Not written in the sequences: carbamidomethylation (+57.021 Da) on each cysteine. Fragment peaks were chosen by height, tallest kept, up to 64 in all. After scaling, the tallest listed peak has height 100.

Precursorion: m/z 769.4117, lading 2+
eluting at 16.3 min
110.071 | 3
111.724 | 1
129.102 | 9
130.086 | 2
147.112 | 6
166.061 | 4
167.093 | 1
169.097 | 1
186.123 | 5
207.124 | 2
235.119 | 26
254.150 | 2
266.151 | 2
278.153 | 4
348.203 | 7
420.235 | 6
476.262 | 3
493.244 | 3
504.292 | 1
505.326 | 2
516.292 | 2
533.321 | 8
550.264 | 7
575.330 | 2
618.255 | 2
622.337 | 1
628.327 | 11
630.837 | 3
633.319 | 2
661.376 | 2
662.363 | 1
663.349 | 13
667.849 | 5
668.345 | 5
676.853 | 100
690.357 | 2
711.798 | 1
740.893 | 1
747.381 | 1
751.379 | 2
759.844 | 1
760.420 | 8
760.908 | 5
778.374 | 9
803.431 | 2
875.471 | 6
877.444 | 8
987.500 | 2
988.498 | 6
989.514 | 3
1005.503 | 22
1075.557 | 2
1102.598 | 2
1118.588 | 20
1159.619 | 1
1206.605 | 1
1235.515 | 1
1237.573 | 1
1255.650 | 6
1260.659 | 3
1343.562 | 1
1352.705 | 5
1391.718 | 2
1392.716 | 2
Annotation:
- y1 +K, 147.112
- y2 +M, 278.153
- y5 +GGT, 493.244
- y6 +G, 550.264
- y7 +I, 663.349
- y8 +D, 778.374
- y9 +V, 877.444
- y10 +Q, 1005.503
- y11 +I, 1118.588
- y12 +H, 1255.650
- y12 2+, 628.327
- y13 +P, 1352.705
- y13 2+, 676.853
- y14 2+ +K, 740.893
- b2 +GK, 186.123
- b4 +PH, 420.235
- b5 +I, 533.321
- b6 +Q, 661.376
- b8 +VD, 875.471
- b11 +IGG, 1102.598
- b12 +G, 1159.619
- b13 +T, 1260.659
- b13 2+, 630.837
- b14 +M, 1391.718
- y1-H2O, 129.102
- y1-NH3, 130.086
- y10-H2O, 987.500
- y13-H2O 2+, 667.849
- y13-NH3 2+, 668.345
- b2-NH3, 169.097
- b3-NH3, 266.151
- b5-NH3, 516.292
- a5, 505.326
- internal PH-CO, 207.124
- internal PH, 235.119
- internal PHI, 348.203
- internal PHIQ, 476.262
- internal PHIQV, 575.330
- internal PHIQVD, 690.357
- imm H, 110.071
- b14 isotope, 1392.716
Proposed peptides:
1. GKPHIQVDIGGGTMK | very strong
Molecular formula: C66H112N20O20S; Precursor mass error: +0.4 ppm; Explained intensity: 87%; Bond coverage: 14 of 14; Observed mass: 1536.809 Da

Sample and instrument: The biological source of the sample is Scophthalmus maximus. The sample: material: liver lipid droplets; time: 48 hours post-injection; treatment: PBS injection (control). Cleavage enzyme: trypsin. MS instrument: Q Exactive HF | fragmentation: HCD.